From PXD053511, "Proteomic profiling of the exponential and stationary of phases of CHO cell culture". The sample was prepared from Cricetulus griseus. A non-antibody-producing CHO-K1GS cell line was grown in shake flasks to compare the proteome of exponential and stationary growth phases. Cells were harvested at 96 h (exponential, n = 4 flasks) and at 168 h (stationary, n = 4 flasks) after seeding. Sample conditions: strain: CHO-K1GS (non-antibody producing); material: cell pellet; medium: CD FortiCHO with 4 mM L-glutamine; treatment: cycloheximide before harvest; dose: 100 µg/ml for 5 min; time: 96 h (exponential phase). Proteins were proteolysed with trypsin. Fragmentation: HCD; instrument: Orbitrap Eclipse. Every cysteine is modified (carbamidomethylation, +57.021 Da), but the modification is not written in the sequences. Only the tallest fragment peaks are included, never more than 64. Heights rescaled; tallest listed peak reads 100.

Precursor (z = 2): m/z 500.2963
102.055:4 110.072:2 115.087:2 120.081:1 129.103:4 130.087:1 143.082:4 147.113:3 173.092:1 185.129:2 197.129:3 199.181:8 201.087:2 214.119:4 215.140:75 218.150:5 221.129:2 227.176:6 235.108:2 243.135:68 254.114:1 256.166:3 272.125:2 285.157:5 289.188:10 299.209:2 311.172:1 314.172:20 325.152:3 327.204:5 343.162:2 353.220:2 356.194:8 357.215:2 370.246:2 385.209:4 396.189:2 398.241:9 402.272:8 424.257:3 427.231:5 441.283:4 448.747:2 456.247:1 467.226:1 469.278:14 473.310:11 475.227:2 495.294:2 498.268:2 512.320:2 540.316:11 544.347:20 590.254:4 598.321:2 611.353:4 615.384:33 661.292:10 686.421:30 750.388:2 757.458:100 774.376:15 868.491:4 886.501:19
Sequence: LEAAAAALAAK
Match confidence: near certain
Also possible: nothing close
Modified residues: none
Precursor error: +2.0 ppm
Intensity explained: 77%
Order taken from the database: none
Labelled peaks: 102.055 -> imm. E | 115.087 -> internal AA-CO | 129.103 -> y1-H2O | 130.087 -> y1-NH3 | 143.082 -> internal AA | 147.113 -> y1 | 173.092 -> internal EA-CO | 185.129 -> internal AL | 201.087 -> internal EA | 214.119 -> internal AAA | 215.140 -> a2 | 218.150 -> y2 | 243.135 -> b2 | 254.114 -> internal EAA-H2O | 256.166 -> internal AAL | 272.125 -> internal EAA | 285.157 -> internal AAAA | 289.188 -> y3 | 314.172 -> b3 | 327.204 -> internal AAAL | 343.162 -> internal EAAA | 357.215 -> a4 | 385.209 -> b4 | 402.272 -> y4 | 456.247 -> b5 | 473.310 -> y5 | 544.347 -> y6 | 598.321 -> b7 | 615.384 -> y7 | 686.421 -> y8 | 757.458 -> y9 | 868.491 -> y10-H2O | 886.501 -> y10
Likely co-fragmented peptide: LLLADENGR/2 at m/z 500.78, with 227.176 -> b2 | 475.227 -> y4 | 590.254 -> y5 | 661.292 -> y6 | 774.376 -> y7